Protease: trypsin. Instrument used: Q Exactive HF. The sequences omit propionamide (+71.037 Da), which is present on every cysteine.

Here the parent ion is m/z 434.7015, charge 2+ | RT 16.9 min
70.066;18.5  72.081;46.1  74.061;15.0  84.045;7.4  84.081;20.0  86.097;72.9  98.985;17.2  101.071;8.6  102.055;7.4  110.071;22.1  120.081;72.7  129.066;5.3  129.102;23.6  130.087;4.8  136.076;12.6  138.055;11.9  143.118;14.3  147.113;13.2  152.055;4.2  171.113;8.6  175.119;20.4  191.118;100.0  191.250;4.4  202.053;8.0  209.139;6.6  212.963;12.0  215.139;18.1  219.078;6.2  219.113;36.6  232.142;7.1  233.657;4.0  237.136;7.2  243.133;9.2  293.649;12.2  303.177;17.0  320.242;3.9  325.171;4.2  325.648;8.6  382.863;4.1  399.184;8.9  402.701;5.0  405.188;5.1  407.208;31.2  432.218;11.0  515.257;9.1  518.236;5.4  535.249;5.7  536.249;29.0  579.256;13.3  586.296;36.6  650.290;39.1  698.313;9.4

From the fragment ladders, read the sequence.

Taking the precursor at m/z 434.7015 with its charge of 2+, we get a neutral mass of 867.388 Da.

y series, C-terminal residue first, counted from water plus a proton (19.018):
y1 175.119: +156.101 = R
y2 303.177: +128.058 = Q
y3 432.218: +129.041 = E
y4 579.256: +147.038 = M(+15.99)
y5 650.290: +71.034 = A
Gap from the last y ion to MH+: 218.11 = a gap that could be A + F

From these steps alone: <218.11>AM[Oxidation]EQR.

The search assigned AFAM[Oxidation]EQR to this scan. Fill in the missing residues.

Gap 218.11 -> AF (218.106)
The peptide's calculated mass is 867.391 Da.

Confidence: 99%
Interpreted peaks: 191.12 (a2), 120.08 (Imm-F), 650.29 (y5), 219.11 (b2), 586.30 (y5-CH4SO), 175.12 (y1), 303.18 (y2), 579.26 (y4), 293.65 (y5-CH4SO(2+)), 432.22 (y3), 515.26 (y4-CH4SO), 399.18 (y6(2+)), 325.65 (y5(2+)), 101.07 (Imm-Q), 102.06 (Imm-E), 84.05 (Imm-E-H2O), 402.70 (p-CH4SO(2+))